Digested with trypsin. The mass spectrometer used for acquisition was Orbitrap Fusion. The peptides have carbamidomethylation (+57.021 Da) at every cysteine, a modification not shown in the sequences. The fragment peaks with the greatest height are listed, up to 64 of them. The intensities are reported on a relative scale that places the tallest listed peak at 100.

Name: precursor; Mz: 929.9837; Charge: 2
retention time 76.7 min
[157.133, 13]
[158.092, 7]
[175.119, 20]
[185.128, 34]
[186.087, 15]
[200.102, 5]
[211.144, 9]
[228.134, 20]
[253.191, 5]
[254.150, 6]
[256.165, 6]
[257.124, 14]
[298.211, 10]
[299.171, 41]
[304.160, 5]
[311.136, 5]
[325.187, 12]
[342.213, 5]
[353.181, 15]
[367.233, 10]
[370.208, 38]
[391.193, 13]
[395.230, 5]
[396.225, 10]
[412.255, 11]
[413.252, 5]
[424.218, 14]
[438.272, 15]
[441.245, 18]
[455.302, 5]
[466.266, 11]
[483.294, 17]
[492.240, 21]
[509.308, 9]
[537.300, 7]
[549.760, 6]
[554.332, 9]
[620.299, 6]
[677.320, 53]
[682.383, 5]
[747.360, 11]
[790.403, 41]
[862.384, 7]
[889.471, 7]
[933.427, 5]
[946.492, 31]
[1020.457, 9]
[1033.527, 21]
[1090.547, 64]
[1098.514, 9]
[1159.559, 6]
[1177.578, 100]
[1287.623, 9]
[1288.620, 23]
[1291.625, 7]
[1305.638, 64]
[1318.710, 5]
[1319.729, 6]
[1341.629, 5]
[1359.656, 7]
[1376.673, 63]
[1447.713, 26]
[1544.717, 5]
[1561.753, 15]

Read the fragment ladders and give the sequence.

The precursor has m/z 929.9837 and charge 2+, which gives a neutral mass of 1857.953 Da.

y ions read from the C-terminal end; the starting point is water plus a proton (19.018):
y1 175.119: +156.101 = R
y2 304.160: +129.041 = E
y3 391.193: +87.033 = S
y4 492.240: +101.047 = T
y5 620.299: +128.059 = Q
y6 677.320: +57.021 = G
y7 790.403: +113.083 = L/I
y8 889.471: +99.068 = V
y9 946.492: +57.021 = G
y10 1033.527: +87.035 = S
y11 1090.547: +57.020 = G
y12 1177.578: +87.031 = S
y13 1305.638: +128.060 = Q
y14 1376.673: +71.035 = A
y15 1447.713: +71.040 = A
y16 1561.753: +114.040 = N
From: last y ion; to: whole peptide (MH+); difference: 297.21 = an unread stretch

b-ion ladder, read starting at the N-terminus, from a single proton (1.007):
b2 185.128: +184.121 = tentatively A + L/I, order unknown
b3 298.211: +113.083 = L/I
b4 412.255: +114.044 = N
b5 483.294: +71.039 = A
b6 554.332: +71.038 = A
b7 682.383: +128.051 = Q

So far the sequence reads [gap 184.121]LNAAQSGSGVLGQTSER, with masses in place of the unread parts. L is written for L/I.

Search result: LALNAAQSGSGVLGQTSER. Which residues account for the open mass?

LA accounts for the 184.121 gap (calc. 184.121).
The whole peptide comes to 1857.954 Da, against 1857.953 measured.

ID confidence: firm, 99%
Fragment ions: 157.13 -> a2+ | 158.09 -> y1-NH3+ | 175.12 -> y1+ | 185.13 -> b2+ | 186.09 -> int. NA | 200.10 -> int. AQ | 228.13 -> int. LN | 257.12 -> int. NAA | 298.21 -> b3+ | 299.17 -> int. ALN | 304.16 -> y2+ | 370.21 -> int. ALNA | 391.19 -> y3+ | 395.23 -> b4-NH3+ | 412.26 -> b4+ | 466.27 -> b5-NH3+ | 483.29 -> b5+ | 492.24 -> y4+ | 537.30 -> b6-NH3+ | 554.33 -> b6+ | 620.30 -> y5+ | 677.32 -> y6+ | 682.38 -> b7+ | 790.40 -> y7+ | 889.47 -> y8+ | 946.49 -> y9+ | 1033.53 -> y10+ | 1090.55 -> y11+ | 1159.56 -> y12-H2O+ | 1177.58 -> y12+ | 1287.62 -> y13-H2O+ | 1288.62 -> y13-NH3+ | 1305.64 -> y13+ | 1359.66 -> y14-NH3+ | 1376.67 -> y14+ | 1447.71 -> y15+ | 1544.72 -> y16-NH3+ | 1561.75 -> y16+